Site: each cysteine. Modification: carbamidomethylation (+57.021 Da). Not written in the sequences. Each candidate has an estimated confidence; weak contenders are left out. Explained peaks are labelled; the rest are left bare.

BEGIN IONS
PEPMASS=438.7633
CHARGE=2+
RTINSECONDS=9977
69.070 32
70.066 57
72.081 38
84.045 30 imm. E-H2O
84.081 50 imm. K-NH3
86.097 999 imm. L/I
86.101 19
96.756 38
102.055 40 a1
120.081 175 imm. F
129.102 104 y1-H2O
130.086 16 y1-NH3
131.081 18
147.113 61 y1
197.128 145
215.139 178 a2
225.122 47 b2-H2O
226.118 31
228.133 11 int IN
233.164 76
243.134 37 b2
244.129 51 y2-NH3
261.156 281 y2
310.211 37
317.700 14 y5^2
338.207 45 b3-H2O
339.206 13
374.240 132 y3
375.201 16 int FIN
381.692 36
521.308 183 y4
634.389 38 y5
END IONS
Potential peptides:
1. ELIFINK [0.99]
Modified residues: none | Elemental formula: C42H69N9O11 | Calculated monoisotopic mass: 875.5117 Da | Error: +0.4 ppm | Matched intensity: 82%

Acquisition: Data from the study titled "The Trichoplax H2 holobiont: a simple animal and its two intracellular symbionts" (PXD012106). The sample comes from Trichoplax sp. H2. Experimental condition: material: whole animals. The protein sample was treated with trypsin for digestion. Measured on Q Exactive (HCD).